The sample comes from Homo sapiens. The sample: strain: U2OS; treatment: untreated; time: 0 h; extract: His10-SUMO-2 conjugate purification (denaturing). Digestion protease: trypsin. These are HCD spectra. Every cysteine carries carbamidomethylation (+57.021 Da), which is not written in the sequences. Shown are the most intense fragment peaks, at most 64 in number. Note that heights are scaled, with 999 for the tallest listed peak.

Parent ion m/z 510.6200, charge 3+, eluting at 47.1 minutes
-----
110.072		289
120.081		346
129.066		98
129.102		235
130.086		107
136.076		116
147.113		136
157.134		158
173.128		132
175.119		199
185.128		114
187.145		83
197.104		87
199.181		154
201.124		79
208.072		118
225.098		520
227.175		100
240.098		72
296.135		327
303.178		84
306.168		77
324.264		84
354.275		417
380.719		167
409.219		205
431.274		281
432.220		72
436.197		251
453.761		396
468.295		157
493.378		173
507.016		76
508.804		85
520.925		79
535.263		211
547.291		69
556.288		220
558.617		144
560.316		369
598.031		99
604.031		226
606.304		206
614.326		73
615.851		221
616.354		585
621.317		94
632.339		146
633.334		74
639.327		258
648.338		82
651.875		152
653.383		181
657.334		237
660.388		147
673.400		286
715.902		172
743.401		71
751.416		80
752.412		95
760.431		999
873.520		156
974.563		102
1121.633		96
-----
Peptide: SHAIFTISLEQRK
Confidence: 0.75
Could also be: SHAIFTISIEQRK (0.25)
Mass alone cannot separate the I and L versions.
Fragment annotation (first sequence): 110.072 is immonium H, 120.081 is immonium F, 129.102 is y1-H2O, 130.086 is y1-NH3, 147.113 is y1, 157.134 is internal AI-CO, 173.128 is internal IS-CO, 185.128 is internal AI, 197.104 is a2, 201.124 is internal IS, 225.098 is b2, 296.135 is b3, 380.719 is y6^2, 409.219 is b4, 431.274 is y3, 556.288 is b5, 560.316 is y4, 614.326 is b11^2, 639.327 is b6-H2O, 653.383 is y11^2, 657.334 is b6, 673.400 is y5, 743.401 is y6-NH3, 752.412 is b7-H2O, 760.431 is y6, 873.520 is y7, 974.563 is y8, 1121.633 is y9